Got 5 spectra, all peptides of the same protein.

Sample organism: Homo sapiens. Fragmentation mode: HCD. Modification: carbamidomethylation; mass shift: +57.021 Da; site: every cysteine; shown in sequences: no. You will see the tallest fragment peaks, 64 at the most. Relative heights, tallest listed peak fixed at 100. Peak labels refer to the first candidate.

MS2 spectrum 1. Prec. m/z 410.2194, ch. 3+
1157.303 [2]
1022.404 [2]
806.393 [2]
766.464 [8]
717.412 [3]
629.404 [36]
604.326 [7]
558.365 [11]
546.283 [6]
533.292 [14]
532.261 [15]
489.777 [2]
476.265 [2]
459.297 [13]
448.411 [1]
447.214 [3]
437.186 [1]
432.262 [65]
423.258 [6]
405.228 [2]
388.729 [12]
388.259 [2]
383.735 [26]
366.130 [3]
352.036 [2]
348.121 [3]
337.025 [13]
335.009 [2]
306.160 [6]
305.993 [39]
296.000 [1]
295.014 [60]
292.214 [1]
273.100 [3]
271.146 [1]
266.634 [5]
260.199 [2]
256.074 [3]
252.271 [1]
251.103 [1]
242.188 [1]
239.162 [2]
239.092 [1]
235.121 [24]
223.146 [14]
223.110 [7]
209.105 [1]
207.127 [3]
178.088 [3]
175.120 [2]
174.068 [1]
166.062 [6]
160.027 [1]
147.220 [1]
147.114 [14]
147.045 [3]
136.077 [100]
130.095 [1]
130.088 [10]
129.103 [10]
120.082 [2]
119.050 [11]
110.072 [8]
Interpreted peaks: 147.114 = y1 +K | 260.199 = y2 +L | 388.259 = y4 +GA | 459.297 = y5 +A | 558.365 = y6 +V | 629.404 = y7 +A | 766.464 = y8 +H | 383.735 = y8²⁺ | 432.262 = y9²⁺ +P | 489.777 = y10²⁺ +D | 533.292 = y11²⁺ +S | 251.103 = b2 +YS | 366.130 = b3 +D | 129.103 = y1-H2O | 130.088 = y1-NH3 | 242.188 = y2-H2O | 348.121 = b3-H2O | 223.110 = a2 | 207.127 = internal PH-CO | 209.105 = internal HA | 235.121 = internal PH | 306.160 = internal PHA | 405.228 = internal PHAV | 476.265 = internal PHAVA | 110.072 = Imm-H | 136.077 = Imm-Y
Proposed sequence: YSDPHAVAGALK (confidence 0.99)

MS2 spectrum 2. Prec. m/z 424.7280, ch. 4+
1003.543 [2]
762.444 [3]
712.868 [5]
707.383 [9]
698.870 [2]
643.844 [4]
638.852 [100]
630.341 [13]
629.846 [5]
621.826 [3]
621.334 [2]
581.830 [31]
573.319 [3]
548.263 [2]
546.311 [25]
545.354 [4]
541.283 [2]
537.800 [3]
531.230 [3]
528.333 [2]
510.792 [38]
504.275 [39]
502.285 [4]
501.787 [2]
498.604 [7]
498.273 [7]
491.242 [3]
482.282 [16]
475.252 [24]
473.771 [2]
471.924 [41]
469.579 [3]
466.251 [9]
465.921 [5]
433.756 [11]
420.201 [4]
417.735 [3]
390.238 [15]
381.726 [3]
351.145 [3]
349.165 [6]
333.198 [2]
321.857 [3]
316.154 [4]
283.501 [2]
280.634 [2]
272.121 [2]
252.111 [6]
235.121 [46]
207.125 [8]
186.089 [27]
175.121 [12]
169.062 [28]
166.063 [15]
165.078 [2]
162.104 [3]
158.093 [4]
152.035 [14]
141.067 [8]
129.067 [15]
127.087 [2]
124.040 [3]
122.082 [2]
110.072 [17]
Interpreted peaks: 175.121 = y1 +R | 545.354 = y4 +TLR | 390.238 = y6²⁺ +PH | 433.756 = y7²⁺ +S | 482.282 = y8²⁺ +P | 321.857 = y8³⁺ | 510.792 = y9²⁺ +G | 546.311 = y10²⁺ +A | 581.830 = y11²⁺ +A | 638.852 = y12²⁺ +N | 707.383 = y13²⁺ +H | 471.924 = y13³⁺ | 504.275 = y14³⁺ +P | 186.089 = b2 +GQ | 420.201 = b4 +PH | 528.333 = y4-NH3 | 333.198 = y5-NH3²⁺ | 762.444 = y6-NH3 | 381.726 = y6-NH3²⁺ | 473.771 = y8-NH3²⁺ | 1003.543 = y9-NH3 | 501.787 = y9-H2O²⁺ | 537.800 = y10-NH3²⁺ | 573.319 = y11-NH3²⁺ | 629.846 = y12-H2O²⁺ | 630.341 = y12-NH3²⁺ | 698.870 = y13-NH3²⁺ | 169.062 = b2-NH3 | 158.093 = a2 | 129.067 = internal AG | 207.125 = internal PH-CO | 235.121 = internal PH | 252.111 = internal HN | 349.165 = internal PHN | 491.242 = internal PHNAA | 548.263 = internal PHNAAG | 110.072 = Imm-H
Proposed sequence: GQPHNAAGPSPHTLRR (confidence 0.99)

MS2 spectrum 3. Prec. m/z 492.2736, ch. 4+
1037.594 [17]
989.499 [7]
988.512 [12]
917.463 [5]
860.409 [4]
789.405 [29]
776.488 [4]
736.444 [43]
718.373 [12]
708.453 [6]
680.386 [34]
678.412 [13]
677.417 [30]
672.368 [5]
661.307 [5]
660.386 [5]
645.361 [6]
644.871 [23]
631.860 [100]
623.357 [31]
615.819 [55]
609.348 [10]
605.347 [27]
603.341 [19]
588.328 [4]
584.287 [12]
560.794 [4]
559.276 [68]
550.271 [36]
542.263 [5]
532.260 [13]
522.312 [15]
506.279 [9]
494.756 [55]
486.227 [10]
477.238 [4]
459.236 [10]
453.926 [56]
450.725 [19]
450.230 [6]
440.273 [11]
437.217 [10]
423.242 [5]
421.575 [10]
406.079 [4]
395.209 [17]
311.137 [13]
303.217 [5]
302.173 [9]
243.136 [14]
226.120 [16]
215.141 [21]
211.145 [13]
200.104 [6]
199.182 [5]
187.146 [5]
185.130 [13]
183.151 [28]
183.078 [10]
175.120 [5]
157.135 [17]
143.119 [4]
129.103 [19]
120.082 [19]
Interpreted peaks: 303.217 = y2 +RK | 440.273 = y3 +H | 603.341 = y4 +Y | 302.173 = y4²⁺ | 718.373 = y5 +D | 789.405 = y6 +A | 395.209 = y6²⁺ | 917.463 = y7 +Q | 459.236 = y7²⁺ | 988.512 = y8 +A | 494.756 = y8²⁺ | 559.276 = y9²⁺ +E | 615.819 = y10²⁺ +L | 672.368 = y11²⁺ +L | 423.242 = b3 +KFF | 522.312 = b4 +V | 623.357 = b5 +T | 736.444 = b6 +L | 129.103 = y1-H2O | 450.230 = y7-H2O²⁺ | 450.725 = y7-NH3²⁺ | 550.271 = y9-H2O²⁺ | 605.347 = b5-H2O | 708.453 = a6 | 187.146 = internal TL-CO | 200.104 = internal AQ | 215.141 = internal TL | 243.136 = internal LE | 120.082 = Imm-F
Proposed sequence: KFFVTLLEAQADYHRK (confidence 0.99)

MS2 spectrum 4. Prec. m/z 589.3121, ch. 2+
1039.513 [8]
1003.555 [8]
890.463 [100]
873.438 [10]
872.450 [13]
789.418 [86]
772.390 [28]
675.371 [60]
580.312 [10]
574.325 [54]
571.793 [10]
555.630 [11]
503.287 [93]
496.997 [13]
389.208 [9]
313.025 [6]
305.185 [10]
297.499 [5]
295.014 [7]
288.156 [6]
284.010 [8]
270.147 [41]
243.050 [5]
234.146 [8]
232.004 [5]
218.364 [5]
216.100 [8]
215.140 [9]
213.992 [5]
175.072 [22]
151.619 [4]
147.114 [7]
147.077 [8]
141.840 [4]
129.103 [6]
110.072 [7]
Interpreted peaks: 147.114 = y1 +K | 234.146 = y2 +S | 305.185 = y3 +A | 503.287 = y5 +PT | 574.325 = y6 +A | 675.371 = y7 +T | 789.418 = y8 +N | 890.463 = y9 +T | 1003.555 = y10 +L | 175.072 = b2 +SS | 288.156 = b3 +L | 389.208 = b4 +T | 772.390 = b8 | 873.438 = b9 +T | 129.103 = y1-H2O | 872.450 = y9-H2O | 270.147 = b3-H2O | 147.077 = a2 | 580.312 = precursor-H2O²⁺ | 215.140 = internal LT | 216.100 = internal TN
Proposed sequence: SSLTNTAPTASK (confidence 0.99)

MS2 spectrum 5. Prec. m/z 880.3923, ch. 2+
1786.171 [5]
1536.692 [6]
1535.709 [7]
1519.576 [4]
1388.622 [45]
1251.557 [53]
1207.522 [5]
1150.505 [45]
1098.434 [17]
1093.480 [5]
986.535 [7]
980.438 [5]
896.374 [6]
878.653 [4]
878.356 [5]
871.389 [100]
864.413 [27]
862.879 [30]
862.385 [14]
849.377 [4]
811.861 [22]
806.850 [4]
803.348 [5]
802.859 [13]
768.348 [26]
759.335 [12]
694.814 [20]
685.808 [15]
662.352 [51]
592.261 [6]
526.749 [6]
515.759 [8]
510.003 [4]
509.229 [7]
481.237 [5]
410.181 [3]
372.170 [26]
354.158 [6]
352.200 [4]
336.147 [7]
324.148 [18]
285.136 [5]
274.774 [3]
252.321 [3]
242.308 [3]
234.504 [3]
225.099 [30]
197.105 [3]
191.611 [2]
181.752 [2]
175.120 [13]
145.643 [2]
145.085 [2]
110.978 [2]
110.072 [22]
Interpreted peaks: 175.120 = y1 +R | 662.352 = y6 | 864.413 = y8 +SD | 1093.480 = y10 +ND | 1150.505 = y11 +G | 1251.557 = y12 +T | 1388.622 = y13 +H | 694.814 = y13²⁺ | 768.348 = y14²⁺ +F | 811.861 = y15²⁺ +S | 225.099 = b2 +HS | 372.170 = b3 +F | 509.229 = b4 +H | 896.374 = b8 | 1098.434 = b10 +SD | 685.808 = y13-H2O²⁺ | 759.335 = y14-H2O²⁺ | 802.859 = y15-H2O²⁺ | 803.348 = y15-NH3²⁺ | 354.158 = b3-H2O | 592.261 = b5-H2O | 878.356 = b8-H2O | 197.105 = a2 | 481.237 = a4 | 871.389 = precursor-H2O²⁺ | 285.136 = internal FH | 410.181 = internal HTGN | 110.072 = Imm-H
Proposed sequence: HSFHTGNDSDSGTLER (confidence 0.99)

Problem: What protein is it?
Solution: Rho GTPase-activating protein 17 (ARHGAP17, Q68EM7).

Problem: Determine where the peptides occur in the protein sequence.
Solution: KFFVTLLEAQADYHRK (210-225), YSDPHAVAGALK (314-325), HSFHTGNDSDSGTLER (464-479), GQPHNAAGPSPHTLRR (616-631), SSLTNTAPTASK (824-835).

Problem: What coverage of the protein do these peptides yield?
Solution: 8% (72 of 881 residues).